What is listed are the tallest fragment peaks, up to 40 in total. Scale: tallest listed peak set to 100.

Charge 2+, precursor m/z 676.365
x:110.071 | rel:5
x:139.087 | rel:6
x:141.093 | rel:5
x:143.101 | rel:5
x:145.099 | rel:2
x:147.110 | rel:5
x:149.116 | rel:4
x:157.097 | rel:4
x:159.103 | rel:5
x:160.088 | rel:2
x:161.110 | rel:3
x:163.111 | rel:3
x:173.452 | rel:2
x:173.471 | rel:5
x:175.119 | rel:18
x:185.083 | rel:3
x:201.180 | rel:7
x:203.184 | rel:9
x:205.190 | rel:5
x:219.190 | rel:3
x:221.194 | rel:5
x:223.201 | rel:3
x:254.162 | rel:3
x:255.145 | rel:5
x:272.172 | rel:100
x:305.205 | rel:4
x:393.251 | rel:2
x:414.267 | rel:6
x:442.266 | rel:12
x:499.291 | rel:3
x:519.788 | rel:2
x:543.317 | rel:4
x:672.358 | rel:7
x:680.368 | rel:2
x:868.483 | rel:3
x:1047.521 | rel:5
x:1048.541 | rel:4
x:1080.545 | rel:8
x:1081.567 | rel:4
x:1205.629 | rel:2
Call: [iTRAQ8plex]-HTEPVPDPR
Probability: 0.99
Theoretical neutral mass: 1350.7199 Da
Share of listed intensity explained: 59%
Backbone bonds with an ion: 6 of 8
Precursor neutral mass: 1350.715 Da
Peak identities: 175.119: y1 | 272.172: y2 | 680.368: y6 | 442.266: b1 | 543.317: b2 | 672.358: b3 | 868.483: b5 | 1080.545: b7 | 254.162: y2-H2O | 255.145: y2-NH3 | 110.071: imm H

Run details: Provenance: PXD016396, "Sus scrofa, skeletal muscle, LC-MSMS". Organism of origin: Sus scrofa domesticus. Muscle lysed in SDS/urea buffer with PMSF, reduced with TCEP, alkylated with iodoacetamide, trypsin digested, iTRAQ 8-plex labelled, pooled and fractionated; nano-LC-MS/MS on an Orbitrap instrument. Conditions of this sample: run type: fraction series; strain: Duroc x Landrace x Large White crossbred; material: longissimus dorsi skeletal muscle; multiplexed diets: control (1.31% lysine), lysine deficiency (0.83% lysine), lysine rescue, pooled reference; fraction: 14. Digest: trypsin. The measurements used Orbitrap Fusion as the mass spectrometer and HCD for fragmentation.